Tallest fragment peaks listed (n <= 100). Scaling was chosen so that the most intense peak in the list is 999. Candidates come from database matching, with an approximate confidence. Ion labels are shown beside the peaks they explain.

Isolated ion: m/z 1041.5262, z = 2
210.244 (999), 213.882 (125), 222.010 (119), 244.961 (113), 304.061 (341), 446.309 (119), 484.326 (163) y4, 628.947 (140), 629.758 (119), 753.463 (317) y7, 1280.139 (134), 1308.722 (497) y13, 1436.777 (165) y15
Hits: {"EAESASAGAPTGQTAPATPVLR": "toss-up, 60%"}
Measured neutral mass: 2081.038 Da

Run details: The specimen is from Toxoplasma gondii. The study characterizes a predicted protein phosphatase 2A complex (PP2A-2) and Daughter Cell Scaffold proteins needed for cytokinetic abscission in Toxoplasma gondii tachyzoites. Co-immunoprecipitation of epitope-tagged PP2A-A2 (myc) and PP2A-C2 (Ty) from conditional knockdown strains, with the parental DiCre strain as control, was analysed by mass spectrometry to find interacting partners, in one biological replicate; the soluble input fraction was also analysed. The peptides come from proteins digested with trypsin. Run on Q Exactive HF.